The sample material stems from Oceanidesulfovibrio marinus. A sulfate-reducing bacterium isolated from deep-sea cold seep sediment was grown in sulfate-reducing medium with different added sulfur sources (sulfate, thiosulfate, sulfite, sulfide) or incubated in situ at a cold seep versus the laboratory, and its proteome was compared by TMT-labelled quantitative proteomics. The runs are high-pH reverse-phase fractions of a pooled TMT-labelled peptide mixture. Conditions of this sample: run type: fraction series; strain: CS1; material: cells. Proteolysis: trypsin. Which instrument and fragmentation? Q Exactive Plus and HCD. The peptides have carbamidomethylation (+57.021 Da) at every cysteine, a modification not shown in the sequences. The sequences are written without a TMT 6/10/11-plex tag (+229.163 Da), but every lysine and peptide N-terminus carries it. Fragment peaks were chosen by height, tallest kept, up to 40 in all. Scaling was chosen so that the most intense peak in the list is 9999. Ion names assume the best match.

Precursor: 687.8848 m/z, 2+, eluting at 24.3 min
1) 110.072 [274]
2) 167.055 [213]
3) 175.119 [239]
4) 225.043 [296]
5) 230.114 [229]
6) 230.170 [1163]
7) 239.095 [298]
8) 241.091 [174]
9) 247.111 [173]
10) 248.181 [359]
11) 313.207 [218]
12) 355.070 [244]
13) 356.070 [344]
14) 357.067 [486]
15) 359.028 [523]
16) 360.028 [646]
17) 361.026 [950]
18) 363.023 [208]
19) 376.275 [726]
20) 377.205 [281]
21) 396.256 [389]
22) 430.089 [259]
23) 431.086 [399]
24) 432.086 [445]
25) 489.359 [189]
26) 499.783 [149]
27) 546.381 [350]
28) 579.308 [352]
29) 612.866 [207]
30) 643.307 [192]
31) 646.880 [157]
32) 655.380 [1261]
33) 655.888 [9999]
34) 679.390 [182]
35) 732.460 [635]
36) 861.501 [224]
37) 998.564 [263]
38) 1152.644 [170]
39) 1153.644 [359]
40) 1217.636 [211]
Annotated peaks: y1 (376.275) | y2 (489.359) | y3 (546.381) | y4 (732.460) | y5 (861.501) | y6 (998.564) | y6^2+ (499.783) | b1 (377.205) | b3 (643.307) | b3-64 (579.308) | parent-64^2+ (655.888) | H immonium (110.072) | tag ion (230.170)
Potential peptides:
  M[+15.9949]HEWGLK (90%)
Modified residues: oxidation on M1
Calculated monoisotopic mass: 1373.7531 Da
Backbone bonds with an ion: 6 of 6
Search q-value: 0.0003
Species: Oceanidesulfovibrio marinus